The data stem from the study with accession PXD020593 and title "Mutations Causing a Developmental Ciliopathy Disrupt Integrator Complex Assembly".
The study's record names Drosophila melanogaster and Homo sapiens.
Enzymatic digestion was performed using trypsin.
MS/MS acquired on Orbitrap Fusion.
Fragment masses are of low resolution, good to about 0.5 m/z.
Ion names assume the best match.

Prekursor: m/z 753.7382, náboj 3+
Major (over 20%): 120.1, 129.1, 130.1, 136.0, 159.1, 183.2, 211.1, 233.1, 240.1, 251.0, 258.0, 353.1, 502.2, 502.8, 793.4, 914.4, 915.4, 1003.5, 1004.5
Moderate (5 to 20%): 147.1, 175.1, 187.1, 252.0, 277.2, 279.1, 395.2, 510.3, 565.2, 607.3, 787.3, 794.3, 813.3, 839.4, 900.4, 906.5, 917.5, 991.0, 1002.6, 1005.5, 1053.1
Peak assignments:
  147.1 y1
  395.2 y3
  607.3 y5
  793.4 y7
  906.5 y8
  1003.5 y9
  502.2 y9²⁺
  258.0 b2
  279.1 b5²⁺
  914.4 b8
  129.1 y1-H2O
  277.2 y2-NH3
  240.1 b2-H2O
  353.1 b3-H2O
  120.1 imm. F
  159.1 imm. W
  794.3 y7 isotope
  1004.5 y9 isotope
Possible sequences:
#1 EQIGKNEDGWVPLSVLVTFK 0.90
PTMs: none
Molecular formula: C104H163N25O31
Mass error: -0.8 ppm
Cleavages seen: 9 of 19
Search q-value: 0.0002
Taxon: Drosophila melanogaster
Observed mass: 2258.193 Da
Order not fixed by the main ion series: E1-Q2, I3-K5, N6-D8, G9-V11, S14-V15, L16-V17, T18-F19